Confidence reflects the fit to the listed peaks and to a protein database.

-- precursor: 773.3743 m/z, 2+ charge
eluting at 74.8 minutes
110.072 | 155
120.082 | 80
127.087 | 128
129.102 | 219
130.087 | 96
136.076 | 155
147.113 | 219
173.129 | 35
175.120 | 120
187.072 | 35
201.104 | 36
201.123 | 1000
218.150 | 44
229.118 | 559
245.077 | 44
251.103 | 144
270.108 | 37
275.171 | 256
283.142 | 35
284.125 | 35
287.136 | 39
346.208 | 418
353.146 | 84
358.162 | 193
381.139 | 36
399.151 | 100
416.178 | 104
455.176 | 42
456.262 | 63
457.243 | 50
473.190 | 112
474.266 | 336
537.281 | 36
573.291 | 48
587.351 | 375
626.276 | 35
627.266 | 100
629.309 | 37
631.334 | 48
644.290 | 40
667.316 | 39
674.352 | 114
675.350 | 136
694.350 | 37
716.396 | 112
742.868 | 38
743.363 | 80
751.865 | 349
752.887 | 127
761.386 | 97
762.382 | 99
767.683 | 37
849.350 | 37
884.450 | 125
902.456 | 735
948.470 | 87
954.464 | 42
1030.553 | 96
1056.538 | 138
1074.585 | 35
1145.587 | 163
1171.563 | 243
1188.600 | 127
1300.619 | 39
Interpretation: DLEDK(carb)EGEIQAGAK [95%]
PTMs: carbamylation on K5; Matched intensity: 66%; From protein: Cytoplasmic dynein 1 intermediate chain 2 (DYNC1I2, Q13409); Location: 251-264; Measured neutral mass: 1544.734 Da; Order taken from the database: D1-L2, E6-G7
Fragment ions: 129.10 = y1-H2O, 130.09 = y1-NH3, 147.11 = y1, 187.07 = internal EG, 201.12 = a2, 218.15 = y2, 229.12 = b2, 245.08 = internal ED, 275.17 = y3, 287.14 = internal DK(carb), 346.21 = y4, 358.16 = b3, 416.18 = internal EDK(carb), 455.18 = b4-H2O, 457.24 = y5-NH3, 473.19 = b4, 474.27 = y5, 537.28 = y10 2+, 587.35 = y6, 626.28 = b5-H2O, 627.27 = b5-NH3, 644.29 = b5, 716.40 = y7, 884.45 = y9-H2O, 902.46 = y9, 1056.54 = y10-NH3, 1171.56 = y11-NH3, 1188.60 = y11

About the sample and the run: This sample is of Homo sapiens origin. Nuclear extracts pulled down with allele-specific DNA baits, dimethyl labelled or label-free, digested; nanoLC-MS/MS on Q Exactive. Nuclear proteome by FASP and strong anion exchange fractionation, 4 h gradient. Recorded for this sample: strain: LoVo. Enzyme: trypsin. For these spectra the fragmentation method was HCD.